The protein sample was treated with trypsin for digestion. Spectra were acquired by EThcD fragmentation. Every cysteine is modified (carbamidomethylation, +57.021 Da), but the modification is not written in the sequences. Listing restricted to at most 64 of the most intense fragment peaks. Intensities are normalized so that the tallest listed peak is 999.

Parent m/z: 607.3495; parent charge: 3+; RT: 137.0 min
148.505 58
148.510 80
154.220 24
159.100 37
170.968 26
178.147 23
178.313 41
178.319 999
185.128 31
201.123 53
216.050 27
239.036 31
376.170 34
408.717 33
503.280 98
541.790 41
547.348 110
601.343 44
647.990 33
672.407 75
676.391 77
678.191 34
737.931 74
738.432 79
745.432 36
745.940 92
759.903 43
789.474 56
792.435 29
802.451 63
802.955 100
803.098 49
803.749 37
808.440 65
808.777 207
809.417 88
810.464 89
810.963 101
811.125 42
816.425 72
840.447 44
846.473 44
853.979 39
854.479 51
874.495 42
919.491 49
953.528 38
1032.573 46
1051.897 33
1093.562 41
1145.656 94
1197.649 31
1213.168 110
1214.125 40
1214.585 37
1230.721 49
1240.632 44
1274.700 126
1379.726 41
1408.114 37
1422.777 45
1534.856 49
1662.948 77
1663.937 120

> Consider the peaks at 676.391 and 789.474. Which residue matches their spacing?
They sit 113.083 apart, and that matches leucine or isoleucine (L/I) (residue mass 113.084).

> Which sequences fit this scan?
ISEFVTPQLLEFLKR
Posterior probability: 0.99

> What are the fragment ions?
159.100 is z1, 201.123 is b2, 547.348 is z4, 601.343 is parent-H2O+++, 672.407 is y11++, 676.391 is z5, 737.931 is z12++, 738.432 is z12++ 13C, 745.940 is y12++, 789.474 is z6, 802.451 is z13++, 802.955 is z13++ 13C, 810.464 is y13++, 810.963 is y13++ 13C, 853.979 is y14++, 854.479 is y14++ 13C, 919.491 is c8, 1032.573 is c9, 1145.656 is c10, 1274.700 is c11, 1534.856 is c13, 1662.948 is c14, 1663.937 is c14 13C

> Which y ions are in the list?
y11, y12, y13 and y14.